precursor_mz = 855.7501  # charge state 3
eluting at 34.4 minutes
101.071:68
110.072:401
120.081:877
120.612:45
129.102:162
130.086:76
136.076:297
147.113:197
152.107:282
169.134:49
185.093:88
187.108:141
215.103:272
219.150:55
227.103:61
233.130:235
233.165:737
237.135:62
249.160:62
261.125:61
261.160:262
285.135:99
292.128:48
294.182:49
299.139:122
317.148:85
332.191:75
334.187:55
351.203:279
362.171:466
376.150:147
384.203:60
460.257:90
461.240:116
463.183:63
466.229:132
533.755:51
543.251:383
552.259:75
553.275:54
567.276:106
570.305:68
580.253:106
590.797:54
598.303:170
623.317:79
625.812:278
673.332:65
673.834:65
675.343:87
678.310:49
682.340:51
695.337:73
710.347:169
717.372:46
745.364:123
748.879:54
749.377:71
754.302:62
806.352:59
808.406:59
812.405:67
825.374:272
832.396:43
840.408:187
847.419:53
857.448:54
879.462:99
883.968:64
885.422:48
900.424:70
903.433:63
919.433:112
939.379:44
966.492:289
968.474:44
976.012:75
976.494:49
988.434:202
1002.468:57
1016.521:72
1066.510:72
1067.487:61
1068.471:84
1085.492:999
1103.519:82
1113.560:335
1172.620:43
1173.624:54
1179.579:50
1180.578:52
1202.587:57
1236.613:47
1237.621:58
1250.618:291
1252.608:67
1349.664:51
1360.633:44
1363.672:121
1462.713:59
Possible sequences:
  FIMDK[Crotonyl]HPEITTVPYDSYQNAK | 0.99
Modified residues: crotonylation on K5
Molecular formula: C117H173N27O36S
Explained intensity: 52%
Bond coverage: 12 of 20
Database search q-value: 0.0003
Source protein: Putative ABC transporter arginine-binding protein 2 (artI, P30859)
Protein's organism: Escherichia coli
Precursor neutral mass: 2564.228 Da
Residues whose order the peaks leave open: F1-I2, M3-H6, P7-E8, T10-V12, N19-A20
Peak labels: [(147.11, "y1"), (332.19, "y3"), (460.26, "y4"), (623.32, "y5"), (710.35, "y6"), (825.37, "y7"), (988.43, "y8"), (1085.49, "y9"), (543.25, "y9++"), (261.16, "b2"), (840.41, "b6"), (1066.51, "b8"), (533.76, "b8++"), (1179.58, "b9"), (129.10, "y1-H2O"), (130.09, "y1-NH3"), (1067.49, "y9-H2O"), (1068.47, "y9-NH3"), (1363.67, "b11-H2O"), (682.34, "b11-H2O++"), (233.17, "a2"), (227.10, "int. PE"), (233.13, "int. PY-CO"), (261.13, "int. PY"), (292.13, "int. YQ"), (334.19, "int. K[Crotonyl]H"), (376.15, "int. PYD"), (461.24, "int. TVPY"), (463.18, "int. PYDS"), (580.25, "int. MDK[Crotonyl]H"), (754.30, "int. PYDSYQ"), (101.07, "Q immonium"), (110.07, "H immonium"), (120.08, "F immonium"), (136.08, "Y immonium"), (1180.58, "b9 iso1")]

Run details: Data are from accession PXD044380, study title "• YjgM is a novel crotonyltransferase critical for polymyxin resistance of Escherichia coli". Organism: Escherichia coli. The sample: material: whole-cell protein; genotype: wild type; extract: crotonyl-lysine peptide enrichment. Cleaved with trypsin. Fragmentation by HCD; spectra measured on Q Exactive.